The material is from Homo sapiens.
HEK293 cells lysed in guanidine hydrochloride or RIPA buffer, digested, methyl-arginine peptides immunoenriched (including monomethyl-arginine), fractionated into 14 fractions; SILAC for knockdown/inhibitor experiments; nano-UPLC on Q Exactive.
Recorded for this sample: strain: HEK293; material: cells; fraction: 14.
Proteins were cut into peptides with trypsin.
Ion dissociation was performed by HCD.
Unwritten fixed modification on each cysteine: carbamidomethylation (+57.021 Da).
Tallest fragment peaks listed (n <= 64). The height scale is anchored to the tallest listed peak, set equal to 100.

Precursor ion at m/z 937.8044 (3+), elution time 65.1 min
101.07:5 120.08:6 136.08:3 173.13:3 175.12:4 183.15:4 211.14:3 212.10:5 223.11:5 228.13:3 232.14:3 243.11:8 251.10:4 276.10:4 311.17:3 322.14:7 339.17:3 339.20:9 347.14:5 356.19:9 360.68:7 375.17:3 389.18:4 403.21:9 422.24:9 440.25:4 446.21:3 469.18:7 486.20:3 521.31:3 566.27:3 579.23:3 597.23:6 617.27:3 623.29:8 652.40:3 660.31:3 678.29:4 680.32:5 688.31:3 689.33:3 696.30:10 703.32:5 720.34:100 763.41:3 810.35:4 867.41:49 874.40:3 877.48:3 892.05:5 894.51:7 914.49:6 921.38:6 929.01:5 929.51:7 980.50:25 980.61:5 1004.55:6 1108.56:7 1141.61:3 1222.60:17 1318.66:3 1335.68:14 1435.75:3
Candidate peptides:
- SYAM[Oxidation]QVNQPLQTVLNQLFPGYGNGR - very high, 99%
Elemental formula: C124H191N35O38S
Precursor mass error: +3.7 ppm
Backbone bonds with an ion: 17 of 24
From protein: E3 ubiquitin-protein ligase UHRF1 (UHRF1, Q96T88)
Location: 769-793
Organism: Homo sapiens
Annotation:
101.07  imm Q
120.08  imm F
136.08  imm Y
175.12  y1
183.15  int PL-CO
211.14  int PL
223.11  a2
228.13  int QV
232.14  y2
243.11  int NQ
251.10  b2
276.10  int M[Oxidation]Q
322.14  b3
339.20  int QPL
347.14  int AM[Oxidation]Q
356.19  int LNQ
360.68  y7²⁺
375.17  int M[Oxidation]QV
403.21  y4
440.25  int PLQT
446.21  int AM[Oxidation]QV
469.18  b4
566.27  y5
579.23  b5-H2O
597.23  b5
623.29  y6
652.40  int PLQTVL
678.29  b6-H2O
696.30  b6
703.32  y7-NH3
720.34  y7
810.35  b7
867.41  y8
874.40  b8-CH4SO
921.38  b8-NH3
980.50  y9
1108.56  y10
1222.60  y11
1318.66  y12-NH3
1335.68  y12